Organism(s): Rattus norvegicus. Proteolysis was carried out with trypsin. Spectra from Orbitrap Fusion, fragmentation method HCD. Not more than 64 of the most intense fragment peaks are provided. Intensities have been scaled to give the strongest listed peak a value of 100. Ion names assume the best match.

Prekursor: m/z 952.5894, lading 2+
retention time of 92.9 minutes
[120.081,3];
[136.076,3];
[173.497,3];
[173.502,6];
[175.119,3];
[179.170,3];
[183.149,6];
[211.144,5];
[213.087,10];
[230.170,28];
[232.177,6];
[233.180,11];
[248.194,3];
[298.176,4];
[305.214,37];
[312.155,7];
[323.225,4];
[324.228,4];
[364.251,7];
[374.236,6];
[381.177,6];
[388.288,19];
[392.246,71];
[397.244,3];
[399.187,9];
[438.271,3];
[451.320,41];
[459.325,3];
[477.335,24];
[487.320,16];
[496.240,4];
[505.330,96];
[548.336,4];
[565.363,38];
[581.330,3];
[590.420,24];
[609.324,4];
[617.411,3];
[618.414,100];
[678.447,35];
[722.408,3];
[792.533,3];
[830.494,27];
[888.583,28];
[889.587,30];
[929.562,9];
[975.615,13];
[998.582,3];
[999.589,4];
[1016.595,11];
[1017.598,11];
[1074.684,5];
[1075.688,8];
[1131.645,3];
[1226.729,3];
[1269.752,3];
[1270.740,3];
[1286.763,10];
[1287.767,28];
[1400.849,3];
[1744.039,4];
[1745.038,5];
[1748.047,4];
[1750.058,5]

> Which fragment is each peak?
451.320 (y1 +K(+304.21)), 565.363 (y2 +N), 678.447 (y3 +L), 888.583 (y5 +PI), 975.615 (y6 +S), 1074.684 (y7 +V), 1286.763 (y9 +PD), 392.246 (b1 +(+304.21)-S), 505.330 (b2 +L), 618.414 (b3 +L), 830.494 (b5 +PD), 929.562 (b6 +V), 1016.595 (b7 +S), 1226.729 (b9 +PI), 548.336 (y2-NH3), 487.320 (b2-H2O), 998.582 (b7-H2O), 364.251 (a1), 477.335 (a2), 590.420 (a3), 183.149 (int. LP-CO), 211.144 (int. LP), 213.087 (int. PD), 298.176 (int. SPI), 312.155 (int. PDV), 324.228 (int. LLP), 397.244 (int. VSPI), 399.187 (int. PDVS), 438.271 (int. PILN), 496.240 (int. PDVSP), 609.324 (int. PDVSPI), 305.214 (cleaved tag), 889.587 (y5 13C), 1017.598 (b7 13C)

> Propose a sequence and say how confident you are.
#1 (+304.21)-SLLPDVSPILNK(+304.21), 99%

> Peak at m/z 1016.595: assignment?
m/z: 1016.595 | Ion: b7 | Description: the first 7 residues (SLLPDVS), charge 1+

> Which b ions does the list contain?
b1, b2, b3, b5, b6, b7 and b9.